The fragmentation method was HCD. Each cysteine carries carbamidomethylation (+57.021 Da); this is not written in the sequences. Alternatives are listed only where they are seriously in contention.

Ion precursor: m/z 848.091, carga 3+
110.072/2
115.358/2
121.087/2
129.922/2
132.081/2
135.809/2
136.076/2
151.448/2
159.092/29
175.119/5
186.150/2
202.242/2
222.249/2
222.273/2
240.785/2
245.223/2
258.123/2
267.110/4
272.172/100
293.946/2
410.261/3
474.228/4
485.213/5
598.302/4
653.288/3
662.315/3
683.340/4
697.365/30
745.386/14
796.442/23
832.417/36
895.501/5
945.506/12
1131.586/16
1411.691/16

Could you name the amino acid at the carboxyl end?
The residue is arginine (R).

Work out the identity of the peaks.
175.119 y1 +R, 272.172 y2 +P, 474.228 y4 +SD, 745.386 y7 +GLT, 832.417 y8 +S, 945.506 y9 +L, 1131.586 y10 +W, 267.110 b2 +HE, 485.213 b4 +FA, 598.302 b5 +L, 697.365 b6 +V, 796.442 b7 +V, 895.501 b8 +V, 1411.691 b13, 662.315 b12-NH3++, 258.123 int AW, 110.072 imm(H), 159.092 imm(W)

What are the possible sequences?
{"HEFALVVVNDDTAWLSGLTSDPR": 0.99}

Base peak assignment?
m/z 272.172 is due to y2, that is, the last 2 residues (PR), charge 1+.

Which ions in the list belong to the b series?
b2, b4, b5, b6, b7, b8 and b13.